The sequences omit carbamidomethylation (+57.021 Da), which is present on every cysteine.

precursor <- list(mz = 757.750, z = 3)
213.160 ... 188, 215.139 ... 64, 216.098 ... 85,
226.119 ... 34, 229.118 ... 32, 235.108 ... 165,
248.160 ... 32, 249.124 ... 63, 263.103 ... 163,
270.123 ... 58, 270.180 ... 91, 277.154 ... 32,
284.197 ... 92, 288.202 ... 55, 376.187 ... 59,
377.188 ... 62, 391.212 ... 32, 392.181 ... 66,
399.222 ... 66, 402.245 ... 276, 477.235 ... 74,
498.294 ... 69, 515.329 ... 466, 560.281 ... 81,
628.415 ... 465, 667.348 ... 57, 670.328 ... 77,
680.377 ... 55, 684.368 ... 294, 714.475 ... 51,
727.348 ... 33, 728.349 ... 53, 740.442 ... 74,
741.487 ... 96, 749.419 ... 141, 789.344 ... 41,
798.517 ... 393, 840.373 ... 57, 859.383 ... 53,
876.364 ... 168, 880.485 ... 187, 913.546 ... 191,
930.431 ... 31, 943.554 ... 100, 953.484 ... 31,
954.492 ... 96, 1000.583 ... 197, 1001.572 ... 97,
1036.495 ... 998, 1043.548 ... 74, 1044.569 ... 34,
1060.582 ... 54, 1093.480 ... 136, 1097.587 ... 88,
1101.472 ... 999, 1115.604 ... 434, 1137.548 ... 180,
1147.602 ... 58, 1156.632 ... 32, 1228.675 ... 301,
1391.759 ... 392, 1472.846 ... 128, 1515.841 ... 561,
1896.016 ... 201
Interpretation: VIAASQNPVYLDSDGLLLNLR
Conf.: 99%
PTMs: none; Molecular formula: C101H167N27O32; Calculated monoisotopic mass: 2270.2270 Da; Intensity explained: 44%; Bonds covered: 13 of 20; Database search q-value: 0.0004; Protein: Prohibitin (NEMVEDRAFT_v1g242223, A7S1L7); Location: 262-282; Observed mass: 2270.228 Da; Stretches of unproven order: V1-I2, A4-N7, P8-V9, G15-L16, L20-R21
Peak annotations:
ion	m/z
b2	213.160
internal SQ	216.098
internal LD	229.118
internal YL	277.154
b3	284.197
y2	288.202
internal YLD	392.181
internal DGLL	399.222
y3	402.245
y4	515.329
y5	628.415
b7-NH3	667.348
b7	684.368
y7	798.517
b9	880.485
y8	913.546
y9	1000.583
b10	1043.548
y10-H2O	1097.587
y10	1115.604
b11	1156.632
y11	1228.675
y12	1391.759

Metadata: Origin (species): Nematostella vectensis. Digestion protease: trypsin. These spectra were measured on Q Exactive. Charge deconvolution was applied to those fragments whose charge was readable.